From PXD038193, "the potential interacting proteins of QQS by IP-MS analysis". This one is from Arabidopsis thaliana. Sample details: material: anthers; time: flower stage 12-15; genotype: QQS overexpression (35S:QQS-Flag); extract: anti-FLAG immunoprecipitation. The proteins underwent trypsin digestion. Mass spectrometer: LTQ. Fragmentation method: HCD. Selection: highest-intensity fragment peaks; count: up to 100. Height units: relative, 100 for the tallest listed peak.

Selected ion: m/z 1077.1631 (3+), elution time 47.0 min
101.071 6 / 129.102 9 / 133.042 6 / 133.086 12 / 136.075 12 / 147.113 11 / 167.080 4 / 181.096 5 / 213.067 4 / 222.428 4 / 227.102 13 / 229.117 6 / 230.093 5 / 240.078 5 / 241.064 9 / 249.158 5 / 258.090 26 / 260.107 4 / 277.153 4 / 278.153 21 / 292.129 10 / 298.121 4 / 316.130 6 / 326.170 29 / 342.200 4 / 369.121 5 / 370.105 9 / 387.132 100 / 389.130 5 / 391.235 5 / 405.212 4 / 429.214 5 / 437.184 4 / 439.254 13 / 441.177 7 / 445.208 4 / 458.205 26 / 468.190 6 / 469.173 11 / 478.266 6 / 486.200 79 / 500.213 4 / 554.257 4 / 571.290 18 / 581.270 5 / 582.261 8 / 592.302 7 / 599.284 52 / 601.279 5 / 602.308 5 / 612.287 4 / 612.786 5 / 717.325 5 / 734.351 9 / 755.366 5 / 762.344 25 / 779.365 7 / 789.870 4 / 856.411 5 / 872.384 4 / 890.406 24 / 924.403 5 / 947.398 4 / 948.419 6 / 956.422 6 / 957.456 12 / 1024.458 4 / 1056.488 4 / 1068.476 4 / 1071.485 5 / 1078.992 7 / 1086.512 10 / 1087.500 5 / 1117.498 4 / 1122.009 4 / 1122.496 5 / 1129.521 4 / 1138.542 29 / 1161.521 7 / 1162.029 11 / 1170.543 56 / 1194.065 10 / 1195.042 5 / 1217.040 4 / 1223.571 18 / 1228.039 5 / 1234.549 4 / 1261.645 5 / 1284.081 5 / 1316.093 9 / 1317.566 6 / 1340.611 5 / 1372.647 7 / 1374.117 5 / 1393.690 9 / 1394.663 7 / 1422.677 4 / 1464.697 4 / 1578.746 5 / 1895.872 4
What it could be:
1. C(+57.02)PEVLYQPSM(+15.99)IGMENAGIHETTYNSIMK (prob. 65%)
2. C(+57.02)PEVLYQPSMIGM(+15.99)ENAGIHETTYNSIMK (prob. 35%)
The peaks do not settle the modification site.
Peak annotations for the leading candidate: 101.071 (immonium Q), 129.102 (y1-H2O), 133.042 (a1), 136.075 (immonium Y), 147.113 (y1), 227.102 (int. PE), 229.117 (int. EV), 230.093 (a2), 240.078 (b2-H2O), 249.158 (int. LY-CO), 258.090 (b2), 277.153 (int. LY), 278.153 (y2), 292.129 (int. YQ), 326.170 (int. PEV), 342.200 (int. EVL), 369.121 (b3-H2O), 387.132 (b3), 391.235 (y3), 405.212 (int. LYQ), 439.254 (int. PEVL), 445.208 (int. PSM(+15.99)I), 458.205 (a4), 468.190 (b4-H2O), 478.266 (y4), 486.200 (b4), 571.290 (a5), 581.270 (b5-H2O), 592.302 (y5), 599.284 (b5), 612.287 (y10++), 612.786 (y10++ 13C), 734.351 (a6), 755.366 (y6), 762.344 (b6), 789.870 (y14++), 856.411 (y7), 872.384 (b7-H2O), 890.406 (b7), 948.419 (y17++), 957.456 (y8), 1056.488 (b9-H2O), 1071.485 (precursor-NH3+++), 1086.512 (y9), 1122.009 (y20++), 1161.521 (y21-H2O++), 1162.029 (y21-NH3++), 1170.543 (y21++), 1223.571 (y10), 1234.549 (y22++), 1316.093 (y23++), 1317.566 (b11-NH3), 1372.647 (y24++), 1393.690 (y12), 1464.697 (y13), 1578.746 (y14), 1895.872 (y17)